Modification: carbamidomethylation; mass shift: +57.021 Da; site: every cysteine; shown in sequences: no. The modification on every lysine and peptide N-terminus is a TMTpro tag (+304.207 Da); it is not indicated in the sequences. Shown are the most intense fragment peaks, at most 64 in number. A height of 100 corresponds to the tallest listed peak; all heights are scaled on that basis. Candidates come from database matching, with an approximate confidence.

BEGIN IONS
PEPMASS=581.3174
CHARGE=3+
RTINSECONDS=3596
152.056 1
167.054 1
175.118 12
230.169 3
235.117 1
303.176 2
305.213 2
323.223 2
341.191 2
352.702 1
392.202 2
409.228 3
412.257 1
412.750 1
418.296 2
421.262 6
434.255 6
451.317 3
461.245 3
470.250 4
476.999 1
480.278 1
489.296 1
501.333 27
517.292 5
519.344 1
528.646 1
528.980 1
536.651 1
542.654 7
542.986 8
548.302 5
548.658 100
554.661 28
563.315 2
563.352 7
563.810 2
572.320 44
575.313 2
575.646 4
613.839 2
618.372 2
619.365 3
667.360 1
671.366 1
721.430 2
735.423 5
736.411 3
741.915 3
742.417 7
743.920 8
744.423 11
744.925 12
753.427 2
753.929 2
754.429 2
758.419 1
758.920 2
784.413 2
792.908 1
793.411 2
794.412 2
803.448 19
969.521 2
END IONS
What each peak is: y1 at 175.118, y3 at 409.228, y5 at 619.365, y7 at 803.448, y8^2+ at 480.278, y10^2+ at 572.320, b1 at 418.296, b5^2+ at 470.250, b9^2+ at 667.360, b11^2+ at 784.413, y3-17 at 392.202, y10-18^2+ at 563.315, y10-17^2+ at 563.810, y11-98^2+ at 613.839, b2-98 at 501.333, b5-98^2+ at 421.262, b5-18^2+ at 461.245, b9-98^2+ at 618.372, b11-98^2+ at 735.423, precursor-98^3+ at 548.658, precursor-18^3+ at 575.313, precursor-17^3+ at 575.646, int. PH at 235.117, int. PSR at 341.191, tag ion at 305.213
Call: LT[+79.9663]PSRPSPLPHR (leaning, 80%); alternatively LTPS[+79.9663]RPSPLPHR (doubtful, 15%)
The doubt is over which residue is modified.
Precursor neutral mass: 1740.930 Da

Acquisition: Conditions of this sample: fraction: 1. The digesting enzyme was trypsin. Note that fragmentation was by HCD.